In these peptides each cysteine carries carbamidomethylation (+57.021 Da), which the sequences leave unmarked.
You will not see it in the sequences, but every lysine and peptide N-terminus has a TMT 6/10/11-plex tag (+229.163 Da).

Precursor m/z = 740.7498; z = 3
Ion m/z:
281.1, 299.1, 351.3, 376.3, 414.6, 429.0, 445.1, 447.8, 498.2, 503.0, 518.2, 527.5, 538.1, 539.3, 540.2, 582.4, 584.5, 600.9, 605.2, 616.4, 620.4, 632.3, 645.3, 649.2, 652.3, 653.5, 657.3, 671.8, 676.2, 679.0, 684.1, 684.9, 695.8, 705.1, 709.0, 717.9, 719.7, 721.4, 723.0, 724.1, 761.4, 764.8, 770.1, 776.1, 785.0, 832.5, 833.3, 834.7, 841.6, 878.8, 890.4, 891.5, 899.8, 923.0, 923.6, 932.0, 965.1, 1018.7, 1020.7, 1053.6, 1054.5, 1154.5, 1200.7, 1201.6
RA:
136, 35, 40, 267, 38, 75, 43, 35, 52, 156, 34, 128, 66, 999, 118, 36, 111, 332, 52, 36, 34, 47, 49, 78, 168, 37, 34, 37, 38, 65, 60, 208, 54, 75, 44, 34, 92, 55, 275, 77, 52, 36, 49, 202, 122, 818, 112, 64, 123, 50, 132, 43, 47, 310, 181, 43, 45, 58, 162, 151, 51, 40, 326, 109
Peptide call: DIFEGVYFPAISLYK (firm, 99%)
Molecular formula: C103[13C]8H164N18[15N]2O27
Error: -0.4 ppm
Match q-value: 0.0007
Protein: Set1/Ash2 histone methyltransferase complex subunit ASH2 (ASH2L, Q9UBL3)
Neutral mass: 2219.228 Da
Order not shown by the fragments: D1-V6, I11-S12
Peak annotations:
y1 376.3
y2 539.3
y3 652.3
y6 923.6
y7 1020.7
y8 2+ 584.5
b6 890.4
b7 1053.6
b7 2+ 527.5
b8 1200.7
b8 2+ 600.9
b10 2+ 684.9
b12 2+ 785.0
b13 2+ 841.6
b14 2+ 923.0
b12-H2O 2+ 776.1
b13-H2O 2+ 832.5
y2 M+1 540.2
y3 M+1 653.5
b6 M+1 891.5
b7 M+1 1054.5
b8 M+1 1201.6

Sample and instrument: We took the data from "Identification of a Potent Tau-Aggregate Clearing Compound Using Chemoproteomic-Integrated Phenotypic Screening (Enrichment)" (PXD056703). Source species: Homo sapiens. The sample: strain: SH-SY5Y; material: cell lysate; extract: streptavidin enrichment of probe-labelled proteins. The proteins were cleaved with trypsin. Mass spectrometer Orbitrap Fusion Lumos, fragmentation CID. MS2 resolution: low (0.5 m/z tolerance).